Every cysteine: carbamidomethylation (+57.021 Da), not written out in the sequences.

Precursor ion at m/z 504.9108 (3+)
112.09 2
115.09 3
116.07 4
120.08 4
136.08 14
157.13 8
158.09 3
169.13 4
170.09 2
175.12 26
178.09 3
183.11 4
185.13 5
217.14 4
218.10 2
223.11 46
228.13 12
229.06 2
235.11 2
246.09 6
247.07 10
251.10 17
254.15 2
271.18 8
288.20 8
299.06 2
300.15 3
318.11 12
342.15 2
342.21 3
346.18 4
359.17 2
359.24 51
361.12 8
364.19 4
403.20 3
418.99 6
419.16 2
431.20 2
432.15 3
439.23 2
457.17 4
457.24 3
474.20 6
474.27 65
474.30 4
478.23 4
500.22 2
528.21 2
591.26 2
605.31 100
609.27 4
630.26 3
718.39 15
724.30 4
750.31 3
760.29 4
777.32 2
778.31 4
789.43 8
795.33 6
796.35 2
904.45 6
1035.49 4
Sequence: SYLNMDAIMDAIR - high
Elemental formula: C64H105N17O21S2
Error: -0.4 ppm
Share of listed intensity explained: 87%
Protein: Propionyl-CoA carboxylase alpha chain, mitochondrial (pcca, A0A8C4IAB3)
Residues whose order the peaks leave open: S1-Y2
Peak identities:
112.09 2 imm(R-17)
115.09 3 unassigned
116.07 4 unassigned
120.08 4 unassigned
136.08 14 imm(Y)
157.13 8 int. AI-28
158.09 3 y1-17
169.13 4 unassigned
170.09 2 unassigned
175.12 26 y1
178.09 3 unassigned
183.11 4 unassigned
185.13 5 int. AI
217.14 4 unassigned
218.10 2 int. NM-28
223.11 46 a2
228.13 12 int. LN
229.06 2 unassigned
235.11 2 unassigned
246.09 6 int. NM
247.07 10 int. MD
251.10 17 b2
254.15 2 unassigned
271.18 8 y2-17
288.20 8 y2
299.06 2 unassigned
300.15 3 int. DAI
318.11 12 int. MDA
342.15 2 unassigned
342.21 3 y3-17
346.18 4 b3-18
359.17 2 int. LNM
359.24 51 y3
361.12 8 int. NMD
364.19 4 b3
403.20 3 unassigned
418.99 6 unassigned
419.16 2 unassigned
431.20 2 int. MDAI
432.15 3 int. NMDA
439.23 2 unassigned
457.17 4 unassigned
457.24 3 y4-17
474.20 6 int. LNMD
474.27 65 y4
474.30 4 unassigned
478.23 4 b4
500.22 2 unassigned
528.21 2 unassigned
591.26 2 b5-18
605.31 100 y5
609.27 4 b5
630.26 3 unassigned
718.39 15 y6
724.30 4 b6
750.31 3 unassigned
760.29 4 unassigned
777.32 2 b7-18
778.31 4 b7-17
789.43 8 y7
795.33 6 b7
796.35 2 unassigned
904.45 6 y8
1035.49 4 y9

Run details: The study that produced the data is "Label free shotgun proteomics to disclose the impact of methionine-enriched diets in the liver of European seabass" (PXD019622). Material from Dicentrarchus labrax was analysed. The sample: material: liver; time: 85 days of feeding. enzyme=trypsin. MS/MS acquired on Q Exactive.